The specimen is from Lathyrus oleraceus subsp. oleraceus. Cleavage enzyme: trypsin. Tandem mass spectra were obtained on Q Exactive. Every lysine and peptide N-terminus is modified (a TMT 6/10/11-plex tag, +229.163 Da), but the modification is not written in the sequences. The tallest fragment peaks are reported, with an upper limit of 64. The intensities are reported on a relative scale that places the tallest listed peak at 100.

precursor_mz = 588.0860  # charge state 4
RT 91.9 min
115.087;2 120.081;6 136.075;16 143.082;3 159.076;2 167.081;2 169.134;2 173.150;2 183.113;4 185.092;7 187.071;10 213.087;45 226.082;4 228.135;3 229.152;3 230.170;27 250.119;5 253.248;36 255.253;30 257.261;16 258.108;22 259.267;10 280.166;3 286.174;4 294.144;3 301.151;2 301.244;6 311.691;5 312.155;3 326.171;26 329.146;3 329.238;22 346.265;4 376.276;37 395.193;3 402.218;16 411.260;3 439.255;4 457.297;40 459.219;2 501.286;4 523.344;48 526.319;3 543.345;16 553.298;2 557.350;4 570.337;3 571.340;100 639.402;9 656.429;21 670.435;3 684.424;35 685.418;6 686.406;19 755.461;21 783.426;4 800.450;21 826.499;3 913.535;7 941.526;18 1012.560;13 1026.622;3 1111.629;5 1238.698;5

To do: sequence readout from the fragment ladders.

From precursor m/z 588.0860 and charge 4+, the neutral mass comes to 2348.315 Da.

In the y series, reading runs from the C-terminus and begins at water plus a proton (19.018):
y1 376.276: +357.258 = K(+229.16)
y2 523.344: +147.068 = F
y3 686.406: +163.062 = Y
y4 800.450: +114.044 = N
y5 913.535: +113.085 = L/I
y6 1026.622: +113.087 = L/I
y8 1238.698: +212.076 = perhaps D + P (order unknown)
Mass difference, last y ion to MH+: 1110.62 = a stretch that the mass alone does not identify

b ions, from the N-terminus, starting at a proton (1.007):
b1 329.238: +328.231 = V with the terminal +229.16
b2 457.297: +128.059 = Q
b3 571.340: +114.043 = N
b4 684.424: +113.084 = L/I
b5 755.461: +71.037 = A
b6 826.499: +71.038 = A
b7 941.526: +115.027 = D
b8 1012.560: +71.034 = A
b9 1111.629: +99.069 = V

Putting the steps together: VQNLAADAV{212.076}LLNYFK. This is not a full sequence. L = Leu or Ile.

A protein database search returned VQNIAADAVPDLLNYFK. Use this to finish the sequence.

- PD: calculated 212.080, observed 212.076
The peptide's calculated mass is 2348.315 Da.

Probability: 99%
Peak assignments: 115.087 [int AA-CO], 120.081 [imm F], 136.075 [imm Y], 143.082 [int AA], 159.076 [int AD-CO], 185.092 [int PD-CO], 187.071 [int AD], 213.087 [int PD], 228.135 [int NI], 230.170 [tag ion], 258.108 [int AAD], 301.244 [a1], 312.155 [int VPD], 326.171 [int PDL], 329.146 [int AADA], 329.238 [b1], 376.276 [y1], 439.255 [int PDLL], 457.297 [b2], 523.344 [y2], 543.345 [a3], 553.298 [int PDLLN], 571.340 [b3], 656.429 [a4], 684.424 [b4], 686.406 [y3], 755.461 [b5], 783.426 [y4-NH3], 800.450 [y4], 826.499 [b6], 913.535 [y5], 941.526 [b7], 1012.560 [b8], 1026.622 [y6], 1111.629 [b9], 1238.698 [y8]